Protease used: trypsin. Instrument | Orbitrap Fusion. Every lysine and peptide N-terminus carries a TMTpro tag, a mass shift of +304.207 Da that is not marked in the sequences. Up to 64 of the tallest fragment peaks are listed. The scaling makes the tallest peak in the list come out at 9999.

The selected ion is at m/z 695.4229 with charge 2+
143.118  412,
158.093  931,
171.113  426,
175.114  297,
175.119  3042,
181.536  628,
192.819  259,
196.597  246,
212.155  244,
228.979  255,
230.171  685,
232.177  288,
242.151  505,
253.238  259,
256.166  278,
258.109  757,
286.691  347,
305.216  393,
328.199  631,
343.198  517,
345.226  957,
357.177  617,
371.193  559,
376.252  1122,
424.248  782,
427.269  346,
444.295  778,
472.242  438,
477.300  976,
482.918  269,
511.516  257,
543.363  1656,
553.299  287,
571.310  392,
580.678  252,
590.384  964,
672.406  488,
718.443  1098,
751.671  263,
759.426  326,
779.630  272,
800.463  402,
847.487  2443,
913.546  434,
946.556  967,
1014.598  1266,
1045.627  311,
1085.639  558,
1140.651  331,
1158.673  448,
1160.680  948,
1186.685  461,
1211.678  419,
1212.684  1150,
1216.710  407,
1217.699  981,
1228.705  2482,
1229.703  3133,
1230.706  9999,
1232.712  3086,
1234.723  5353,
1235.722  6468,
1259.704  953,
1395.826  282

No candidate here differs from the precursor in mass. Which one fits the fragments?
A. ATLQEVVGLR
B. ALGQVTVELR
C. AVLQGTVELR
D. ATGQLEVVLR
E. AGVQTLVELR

The answer is A. The b and y ions that match come to 15 for A, 3 for B, 3 for C, 5 for D and 3 for E.

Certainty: near certain, 99%
Fragment assignments:
158.093 → y1-NH3
175.119 → y1
256.166 → int VVG
305.216 → intact tag
328.199 → y3-NH3
343.198 → int TLQ
345.226 → y3
357.177 → int QEV
371.193 → int LQE
376.252 → b1
427.269 → y4-NH3
444.295 → y4
472.242 → int TLQE
477.300 → b2
543.363 → y5
590.384 → b3
672.406 → y6
718.443 → b4
800.463 → y7
847.487 → b5
913.546 → y8
946.556 → b6
1014.598 → y9
1045.627 → b7